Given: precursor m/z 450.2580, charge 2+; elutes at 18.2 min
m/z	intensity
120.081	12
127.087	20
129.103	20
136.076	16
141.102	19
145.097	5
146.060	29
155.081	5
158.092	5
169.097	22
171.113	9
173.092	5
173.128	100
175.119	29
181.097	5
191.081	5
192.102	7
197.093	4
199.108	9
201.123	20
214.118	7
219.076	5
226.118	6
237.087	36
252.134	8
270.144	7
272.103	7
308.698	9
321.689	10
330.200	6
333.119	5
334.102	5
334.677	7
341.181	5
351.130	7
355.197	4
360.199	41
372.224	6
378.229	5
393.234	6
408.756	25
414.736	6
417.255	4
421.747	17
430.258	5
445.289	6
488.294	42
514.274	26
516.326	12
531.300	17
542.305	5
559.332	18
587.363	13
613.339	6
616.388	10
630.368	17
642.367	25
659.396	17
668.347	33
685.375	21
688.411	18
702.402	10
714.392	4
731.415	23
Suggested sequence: APTAAAAK[Carbamyl]R (probable)
PTMs: carbamylation on K8
Error: +3.3 ppm
Matched intensity: 25%
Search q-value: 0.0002
Stretches of unproven order: A7-K8
Ions assigned:
- a2, 141.102
- y1-17, 158.092
- b2, 169.097
- y1, 175.119
- int AAA, 214.118
- b3-18, 252.134
- b3, 270.144
- b4, 341.181
- y8^2, 414.736
- y3, 417.255
- y4, 488.294
- y5-17, 542.305
- y5, 559.332
- y6-17, 613.339
- y6, 630.368
- y7-17, 714.392
- y7, 731.415

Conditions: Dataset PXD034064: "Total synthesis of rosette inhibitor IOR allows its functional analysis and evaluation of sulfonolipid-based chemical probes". The proteins were cleaved with trypsin.